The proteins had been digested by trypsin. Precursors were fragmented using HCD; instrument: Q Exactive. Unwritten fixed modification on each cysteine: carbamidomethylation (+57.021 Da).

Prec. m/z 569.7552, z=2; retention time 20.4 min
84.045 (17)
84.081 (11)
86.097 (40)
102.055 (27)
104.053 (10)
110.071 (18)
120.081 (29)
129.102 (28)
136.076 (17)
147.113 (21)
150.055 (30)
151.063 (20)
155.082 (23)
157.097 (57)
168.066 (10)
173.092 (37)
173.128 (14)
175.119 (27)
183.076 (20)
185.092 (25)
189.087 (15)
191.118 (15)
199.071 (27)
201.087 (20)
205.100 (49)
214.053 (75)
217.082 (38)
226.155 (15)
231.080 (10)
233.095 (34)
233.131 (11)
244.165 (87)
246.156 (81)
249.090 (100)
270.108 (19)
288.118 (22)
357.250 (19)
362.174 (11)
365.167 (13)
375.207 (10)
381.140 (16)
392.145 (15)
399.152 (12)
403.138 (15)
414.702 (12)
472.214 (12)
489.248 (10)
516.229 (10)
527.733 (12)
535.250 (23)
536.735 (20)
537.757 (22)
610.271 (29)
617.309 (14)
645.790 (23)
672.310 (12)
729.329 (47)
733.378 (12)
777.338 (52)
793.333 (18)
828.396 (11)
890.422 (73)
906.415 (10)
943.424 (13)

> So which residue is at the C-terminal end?
K, lysine.

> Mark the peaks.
[(249.09, "b2"), (244.17, "y2"), (890.42, "y7"), (777.34, "y6"), (86.10, "L/I immonium"), (129.10, "y1-H2O"), (185.09, "b2-CH4SO"), (537.76, "precursor-CH4SO++"), (147.11, "y1"), (84.05, "Q-NH3 immonium"), (403.14, "internal CQN"), (226.16, "y2-H2O"), (617.31, "y5"), (362.17, "b3"), (84.08, "K-NH3 immonium"), (489.25, "y4"), (231.08, "b2-H2O"), (375.21, "y3"), (104.05, "M immonium")]

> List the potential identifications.
1. TM[Oxidation]ICQNMPK (prob. 99%)
Probably mixed in: EASEAFEDVGHSSDAR, charge 3, m/z 569.58; its peaks: y1 175.12, b2 201.09, y2 246.16, b3 288.12, y5 535.25, y6 672.31, y7 729.33, y8 828.40, y9 943.42